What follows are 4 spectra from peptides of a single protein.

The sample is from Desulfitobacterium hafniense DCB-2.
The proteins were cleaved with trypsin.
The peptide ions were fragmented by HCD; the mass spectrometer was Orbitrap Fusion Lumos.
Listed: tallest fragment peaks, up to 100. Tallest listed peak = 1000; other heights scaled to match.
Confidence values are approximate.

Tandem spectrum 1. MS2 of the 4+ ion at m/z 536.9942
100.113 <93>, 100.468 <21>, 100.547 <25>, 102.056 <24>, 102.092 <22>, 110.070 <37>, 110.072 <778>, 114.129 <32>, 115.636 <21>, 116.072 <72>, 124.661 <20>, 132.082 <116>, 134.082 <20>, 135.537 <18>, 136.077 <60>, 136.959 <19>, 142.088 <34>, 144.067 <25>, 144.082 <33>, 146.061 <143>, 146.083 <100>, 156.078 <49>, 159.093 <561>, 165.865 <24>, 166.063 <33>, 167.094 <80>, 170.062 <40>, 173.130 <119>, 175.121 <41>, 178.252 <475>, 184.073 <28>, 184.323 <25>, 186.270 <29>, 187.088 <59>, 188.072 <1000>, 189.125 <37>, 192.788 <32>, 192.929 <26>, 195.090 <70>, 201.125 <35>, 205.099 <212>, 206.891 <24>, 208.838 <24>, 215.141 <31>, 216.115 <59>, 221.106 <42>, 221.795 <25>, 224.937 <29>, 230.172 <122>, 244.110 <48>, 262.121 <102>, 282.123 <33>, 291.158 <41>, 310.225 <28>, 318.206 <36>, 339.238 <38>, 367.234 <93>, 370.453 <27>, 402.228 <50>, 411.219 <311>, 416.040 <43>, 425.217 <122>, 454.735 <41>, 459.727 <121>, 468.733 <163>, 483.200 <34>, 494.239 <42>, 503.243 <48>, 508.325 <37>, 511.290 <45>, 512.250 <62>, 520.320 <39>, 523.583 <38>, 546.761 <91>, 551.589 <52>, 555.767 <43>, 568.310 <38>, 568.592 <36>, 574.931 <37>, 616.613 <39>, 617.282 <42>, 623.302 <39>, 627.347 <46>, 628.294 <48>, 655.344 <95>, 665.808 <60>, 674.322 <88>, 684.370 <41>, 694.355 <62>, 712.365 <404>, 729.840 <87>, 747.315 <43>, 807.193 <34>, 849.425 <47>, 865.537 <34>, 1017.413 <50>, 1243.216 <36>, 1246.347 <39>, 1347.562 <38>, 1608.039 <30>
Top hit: (tmt)-HGSGSGHSSSYGQHGSGSGW (0.99)
Peak labels: 205.099 y1, 262.121 y2, 367.234 b1, 511.290 b3, 568.310 b4, 655.344 b5, 712.365 b6, 849.425 b7, 425.217 b7^2, 468.733 b8^2, 512.250 b9^2, 555.767 b10^2, 665.808 b12^2, 729.840 b13^2, 551.589 b15^3, 187.088 y1-H2O, 244.110 y2-H2O, 694.355 b6-H2O, 459.727 b8-H2O^2, 503.243 b9-H2O^2, 546.761 b10-H2O^2, 628.294 b11-H2O^2, 339.238 a1, 627.347 a5, 684.370 a6, 167.094 internal-GH-CO, 195.090 internal-GH, 282.123 internal-SGH, 110.072 imm(H), 136.077 imm(Y), 159.093 imm(W), 230.172 intact tag

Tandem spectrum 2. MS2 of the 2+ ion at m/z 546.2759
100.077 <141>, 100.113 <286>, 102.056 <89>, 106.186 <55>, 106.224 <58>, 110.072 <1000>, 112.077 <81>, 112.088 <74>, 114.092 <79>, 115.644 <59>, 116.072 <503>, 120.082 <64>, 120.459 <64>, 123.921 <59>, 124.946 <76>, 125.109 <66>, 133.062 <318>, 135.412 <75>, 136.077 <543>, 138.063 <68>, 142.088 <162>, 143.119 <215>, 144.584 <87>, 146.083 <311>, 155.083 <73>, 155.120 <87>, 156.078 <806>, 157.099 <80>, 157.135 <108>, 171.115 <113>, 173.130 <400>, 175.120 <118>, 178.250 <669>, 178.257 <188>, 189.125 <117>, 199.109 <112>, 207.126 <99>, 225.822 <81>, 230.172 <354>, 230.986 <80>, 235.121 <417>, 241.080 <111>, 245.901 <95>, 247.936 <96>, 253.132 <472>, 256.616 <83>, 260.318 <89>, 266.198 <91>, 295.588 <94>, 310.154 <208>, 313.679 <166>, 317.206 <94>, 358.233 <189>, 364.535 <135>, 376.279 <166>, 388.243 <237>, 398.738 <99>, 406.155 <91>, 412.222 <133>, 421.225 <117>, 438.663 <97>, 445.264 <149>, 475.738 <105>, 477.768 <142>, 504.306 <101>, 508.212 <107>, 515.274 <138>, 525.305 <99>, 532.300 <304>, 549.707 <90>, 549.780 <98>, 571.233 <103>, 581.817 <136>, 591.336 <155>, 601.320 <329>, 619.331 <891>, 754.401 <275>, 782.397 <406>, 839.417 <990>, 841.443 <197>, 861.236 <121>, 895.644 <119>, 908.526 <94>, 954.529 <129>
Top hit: (tmt)-QSSSYGPH (0.99)
Peak labels: 156.078 y1, 253.132 y2, 310.154 y3, 358.233 b1, 445.264 b2, 532.300 b3, 619.331 b4, 782.397 b5, 839.417 b6, 235.121 y2-H2O, 515.274 b3-NH3, 601.320 b4-H2O, 504.306 a3, 591.336 a4, 754.401 a5, 110.072 imm(H), 136.077 imm(Y), 230.172 intact tag

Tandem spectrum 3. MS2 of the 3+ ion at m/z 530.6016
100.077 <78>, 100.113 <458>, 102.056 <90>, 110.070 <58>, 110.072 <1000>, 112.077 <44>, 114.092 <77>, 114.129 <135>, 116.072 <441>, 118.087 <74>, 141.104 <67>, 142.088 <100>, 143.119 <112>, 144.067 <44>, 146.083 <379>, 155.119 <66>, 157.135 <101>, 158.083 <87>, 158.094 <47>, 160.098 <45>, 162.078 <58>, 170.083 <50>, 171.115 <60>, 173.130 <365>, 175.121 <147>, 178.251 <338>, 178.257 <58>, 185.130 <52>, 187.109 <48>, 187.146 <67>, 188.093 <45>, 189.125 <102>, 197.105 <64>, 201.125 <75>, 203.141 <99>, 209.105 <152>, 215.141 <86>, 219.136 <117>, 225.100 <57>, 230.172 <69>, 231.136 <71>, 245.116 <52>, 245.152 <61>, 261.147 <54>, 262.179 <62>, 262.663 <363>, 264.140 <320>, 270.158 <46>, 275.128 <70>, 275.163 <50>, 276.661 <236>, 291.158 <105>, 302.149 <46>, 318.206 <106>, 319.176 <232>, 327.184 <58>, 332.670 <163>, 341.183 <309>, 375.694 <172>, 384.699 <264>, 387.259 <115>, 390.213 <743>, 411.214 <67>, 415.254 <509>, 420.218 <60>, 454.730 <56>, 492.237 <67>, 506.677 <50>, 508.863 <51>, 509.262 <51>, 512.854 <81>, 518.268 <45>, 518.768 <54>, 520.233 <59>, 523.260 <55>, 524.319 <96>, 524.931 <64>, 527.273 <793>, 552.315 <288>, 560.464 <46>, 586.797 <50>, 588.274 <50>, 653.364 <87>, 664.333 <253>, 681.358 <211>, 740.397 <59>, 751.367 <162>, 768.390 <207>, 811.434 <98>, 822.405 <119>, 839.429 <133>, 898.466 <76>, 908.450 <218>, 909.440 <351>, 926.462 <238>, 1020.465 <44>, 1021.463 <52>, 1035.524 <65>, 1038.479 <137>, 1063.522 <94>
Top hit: (tmt)-GQHESASHHASGR (0.99)
Peak labels: 175.121 y1, 319.176 y3, 390.213 y4, 527.273 y5, 264.140 y5^2, 664.333 y6, 332.670 y6^2, 751.367 y7, 822.405 y8, 909.440 y9, 1038.479 y10, 588.274 y11^2, 415.254 b2, 552.315 b3, 276.661 b3^2, 681.358 b4, 341.183 b4^2, 768.390 b5, 384.699 b5^2, 839.429 b6, 420.218 b6^2, 926.462 b7, 1063.522 b8, 158.094 y1-NH3, 302.149 y3-NH3, 509.262 y5-H2O, 1020.465 y10-H2O, 1021.463 y10-NH3, 375.694 b5-H2O^2, 411.214 b6-H2O^2, 908.450 b7-H2O, 454.730 b7-H2O^2, 523.260 b8-H2O^2, 387.259 a2, 524.319 a3, 653.364 a4, 740.397 a5, 811.434 a6, 898.466 a7, 1035.524 a8, 524.931 precursor-NH3^3, 197.105 internal-SH-CO, 209.105 internal-HA, 225.100 internal-SH, 275.128 internal-HH, 102.056 imm(E), 110.072 imm(H), 230.172 intact tag

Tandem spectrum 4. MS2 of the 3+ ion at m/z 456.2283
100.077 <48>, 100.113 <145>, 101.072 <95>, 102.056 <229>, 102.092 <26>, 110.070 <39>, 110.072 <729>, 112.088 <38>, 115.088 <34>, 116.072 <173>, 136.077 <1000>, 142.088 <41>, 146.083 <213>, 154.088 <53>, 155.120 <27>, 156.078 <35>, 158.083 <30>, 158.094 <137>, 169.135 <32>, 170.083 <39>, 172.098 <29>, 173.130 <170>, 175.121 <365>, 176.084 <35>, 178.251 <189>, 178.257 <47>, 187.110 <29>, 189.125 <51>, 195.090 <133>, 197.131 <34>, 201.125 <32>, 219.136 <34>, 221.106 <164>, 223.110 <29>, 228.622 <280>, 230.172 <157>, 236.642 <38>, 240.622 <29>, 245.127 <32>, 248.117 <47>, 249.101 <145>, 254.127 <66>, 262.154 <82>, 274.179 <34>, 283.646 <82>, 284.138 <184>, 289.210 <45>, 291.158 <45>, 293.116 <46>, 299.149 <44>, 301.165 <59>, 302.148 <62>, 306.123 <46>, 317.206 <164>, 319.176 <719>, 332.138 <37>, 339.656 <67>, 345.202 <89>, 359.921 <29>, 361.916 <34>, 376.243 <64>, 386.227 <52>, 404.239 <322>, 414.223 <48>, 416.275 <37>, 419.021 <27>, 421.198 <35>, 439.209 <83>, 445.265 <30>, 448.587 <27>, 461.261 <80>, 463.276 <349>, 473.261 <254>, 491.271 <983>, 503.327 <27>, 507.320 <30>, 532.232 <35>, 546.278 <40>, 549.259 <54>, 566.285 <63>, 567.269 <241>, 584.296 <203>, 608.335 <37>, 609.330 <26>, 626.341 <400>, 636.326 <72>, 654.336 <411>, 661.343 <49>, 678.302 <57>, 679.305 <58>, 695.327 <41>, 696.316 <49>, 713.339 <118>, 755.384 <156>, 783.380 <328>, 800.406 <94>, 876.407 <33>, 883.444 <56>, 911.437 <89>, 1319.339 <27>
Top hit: (tmt)-SSSYEQHGSR (0.99)
Peak labels: 175.121 y1, 262.154 y2, 319.176 y3, 228.622 y4^2, 584.296 y5, 713.339 y6, 876.407 y7, 317.206 b1, 404.239 b2, 491.271 b3, 654.336 b4, 783.380 b5, 911.437 b6, 158.094 y1-NH3, 245.127 y2-NH3, 301.165 y3-H2O, 302.148 y3-NH3, 439.209 y4-NH3, 566.285 y5-H2O, 567.269 y5-NH3, 283.646 y5-H2O^2, 284.138 y5-NH3^2, 695.327 y6-H2O, 696.316 y6-NH3, 386.227 b2-H2O, 473.261 b3-H2O, 636.326 b4-H2O, 289.210 a1, 376.243 a2, 463.276 a3, 626.341 a4, 755.384 a5, 883.444 a6, 195.090 internal-HG, 293.116 internal-YE, 101.072 imm(Q), 102.056 imm(E), 110.072 imm(H), 112.088 imm(R-NH3), 136.077 imm(Y), 230.172 intact tag

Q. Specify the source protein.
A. Hornerin (HRNR, Q86YZ3, Homo sapiens).